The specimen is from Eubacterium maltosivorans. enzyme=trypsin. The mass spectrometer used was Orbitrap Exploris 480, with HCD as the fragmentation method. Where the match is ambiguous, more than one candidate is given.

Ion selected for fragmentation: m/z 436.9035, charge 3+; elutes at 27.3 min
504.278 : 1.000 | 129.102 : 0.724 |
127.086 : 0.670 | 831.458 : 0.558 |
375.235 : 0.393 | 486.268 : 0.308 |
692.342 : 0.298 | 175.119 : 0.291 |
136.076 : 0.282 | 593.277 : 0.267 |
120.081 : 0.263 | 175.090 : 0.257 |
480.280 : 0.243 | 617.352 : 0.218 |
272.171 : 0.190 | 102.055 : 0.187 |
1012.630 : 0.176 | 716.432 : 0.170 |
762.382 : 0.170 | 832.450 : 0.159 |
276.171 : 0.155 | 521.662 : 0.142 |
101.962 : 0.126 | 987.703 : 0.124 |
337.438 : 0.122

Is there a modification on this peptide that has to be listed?
None to report.

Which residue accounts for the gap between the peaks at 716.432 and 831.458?
Difference 115.026, in line with aspartate (D) (residue mass 115.027).

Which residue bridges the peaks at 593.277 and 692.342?
Observed 99.065, residue mass 99.068, matched to valine (V).

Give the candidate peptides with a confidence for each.
AMFKDVLETVR (prob. 99%)

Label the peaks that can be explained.
imm E 102.055, imm F 120.081, a2 175.090, y1 175.119, int FK 276.171, y3 375.235, y8^2 480.280, y4-H2O 486.268, y4 504.278, b5 593.277, b6 692.342, y6 716.432, y7 831.458

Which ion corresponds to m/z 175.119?
The ion y1 gives the peak at m/z 175.119; it corresponds to the last residue (R), charge 1+.

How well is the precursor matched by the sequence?
The calculated m/z equals 436.9042; accordingly, the error equals -1.6 ppm.

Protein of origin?
UPF0210 protein CPZ25_004970 (CPZ25_004970, A0A2A5T9U1), residues 2 to 12.

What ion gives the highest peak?
m/z 504.278 is y4: the last 4 residues (ETVR), charge 1+.